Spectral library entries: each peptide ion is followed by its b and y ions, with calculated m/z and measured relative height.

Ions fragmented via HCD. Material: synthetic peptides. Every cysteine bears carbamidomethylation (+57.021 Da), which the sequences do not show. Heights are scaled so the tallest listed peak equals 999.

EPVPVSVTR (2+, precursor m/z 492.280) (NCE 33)
175.119|40 "y1"
227.103|40 "b2"
276.167|40 "y2"
326.171|10 "b3"
329.698|509 "y6^2"
375.235|40 "y3"
379.232|20 "y7^2"
462.267|490 "y4"
561.336|180 "y5"
658.388|999 "y6"
757.457|100 "y7"

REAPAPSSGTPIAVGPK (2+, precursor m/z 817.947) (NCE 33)
147.113|110 "y1"
244.166|539 "y2"
286.151|40 "b2"
301.187|999 "y3"
357.188|60 "b3"
400.255|340 "y4"
427.212|20 "b9^2"
471.293|220 "y5"
477.736|110 "b10^2"
525.278|200 "b5"
526.262|140 "b11^2"
555.811|20 "y12^2"
582.804|70 "b12^2"
584.377|10 "y6"
618.323|80 "b13^2"
681.429|130 "y7"
696.367|20 "b15^2"
709.363|50 "b7"
782.477|20 "y8"
796.395|40 "b8"
839.499|10 "y9"
853.416|70 "b9"
954.464|380 "b10"
1110.615|70 "y12"
1164.601|170 "b12"
1235.638|390 "b13"
1278.705|50 "y14"
1334.706|380 "b14"
1349.742|20 "y15"
1391.728|400 "b15"
1478.785|10 "y16"

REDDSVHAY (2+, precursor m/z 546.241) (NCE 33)
182.081|70 "y1"
253.118|70 "y2"
390.177|120 "y3"
401.178|50 "b3"
420.186|769 "b7^2"
455.704|210 "b8^2"
516.205|110 "b4"
576.278|10 "y5"
603.237|150 "b5"
702.305|999 "b6"
839.364|90 "b7"

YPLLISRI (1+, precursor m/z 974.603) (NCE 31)
261.123|300 "b2"
288.203|90 "y2"
374.207|799 "b3"
375.235|190 "y3"
487.292|999 "b4"
488.319|170 "y4"
600.376|350 "b5"
601.403|140 "y5"
811.540|90 "y7"
843.509|679 "b7"

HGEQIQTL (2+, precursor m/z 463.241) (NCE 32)
132.102|270 "y1"
195.088|130 "b2"
226.598|50 "b4^2"
233.150|380 "y2"
283.140|40 "b5^2"
324.130|160 "b3"
452.189|999 "b4"
565.273|699 "b5"
693.331|280 "b6"
794.379|30 "b7"

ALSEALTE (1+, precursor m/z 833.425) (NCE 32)
185.128|464 "b2"
249.108|589 "y2"
272.160|268 "b3"
362.192|54 "y3"
401.203|767 "b4"
472.240|999 "b5"
585.324|161 "b6"
686.372|89 "b7"

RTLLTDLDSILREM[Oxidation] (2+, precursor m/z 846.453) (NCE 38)
166.053|50 "y1"
258.156|20 "b2"
295.096|20 "y2"
371.240|30 "b3"
407.245|20 "b7^2"
464.759|20 "b8^2"
484.324|50 "b4"
508.275|40 "b9^2"
585.372|40 "b5"
699.409|230 "b12^2"
700.399|999 "b6"
763.930|120 "b13^2"
813.483|50 "b7"
879.424|20 "y7"
928.510|719 "b8"
992.508|70 "y8"
1015.542|160 "b9"
1107.535|20 "y9"
1128.626|110 "b10"
1208.583|10 "y10"
1241.710|80 "b11"

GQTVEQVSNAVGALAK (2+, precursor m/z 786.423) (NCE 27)
147.113|70 "y1"
186.087|300 "b2"
218.150|170 "y2"
287.135|410 "b3"
331.234|180 "y3"
386.203|140 "b4"
402.271|70 "y4"
459.293|440 "y5"
515.246|90 "b5"
529.304|30 "y11^2"
558.361|170 "y6"
593.825|40 "y12^2"
629.398|120 "y7"
643.305|80 "b6"
693.883|70 "y14^2"
742.373|150 "b7"
743.441|160 "y8"
829.405|40 "b8"
830.473|999 "y9"
929.541|500 "y10"
1014.485|40 "b10"
1057.600|430 "y11"
1113.553|30 "b11"
1186.643|739 "y12"
1241.612|20 "b13"
1285.711|180 "y13"
1354.696|10 "b14"
1386.759|120 "y14"

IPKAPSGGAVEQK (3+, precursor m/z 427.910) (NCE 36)
147.113|260 "y1"
211.144|30 "b2"
252.145|40 "y4^2"
275.171|360 "y2"
287.663|10 "y5^2"
339.239|20 "b3"
388.201|10 "y8^2"
404.214|340 "y3"
410.276|120 "b4"
436.727|230 "y9^2"
503.282|470 "y4"
504.280|90 "b11^2"
536.293|60 "y11^2"
574.320|150 "y5"
584.820|20 "y12^2"
631.341|160 "y6"
688.362|400 "y7"
708.404|20 "b8"
775.394|420 "y8"
779.441|40 "b9"
872.447|999 "y9"
943.484|519 "y10"
1071.579|40 "y11"

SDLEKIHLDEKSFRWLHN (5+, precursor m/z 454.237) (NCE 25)
133.061|234 "y1"
203.066|284 "b2"
270.120|49 "y2"
316.150|37 "b3"
320.500|25 "y7^3"
363.196|25 "y5^2"
394.200|25 "b10^3"
406.212|715 "y9^3"
412.219|37 "b7^2"
436.730|62 "y6^2"
480.246|271 "y7^2"
482.249|99 "y11^3"
526.275|999 "b9^2"
527.936|173 "y12^3"
544.293|74 "y8^2"
565.630|86 "y13^3"
608.329|284 "y14^3"
608.815|49 "y9^2"
651.343|345 "y15^3"
666.328|99 "y10^2"
686.372|37 "b6"
722.870|62 "y11^2"

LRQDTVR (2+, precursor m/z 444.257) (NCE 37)
175.119|999 "y1"
270.192|110 "b2"
274.187|70 "y2"
375.235|509 "y3"
387.714|60 "y6^2"
490.262|110 "y4"
513.278|519 "b4"
614.326|430 "b5"
618.321|480 "y5"
713.394|70 "b6"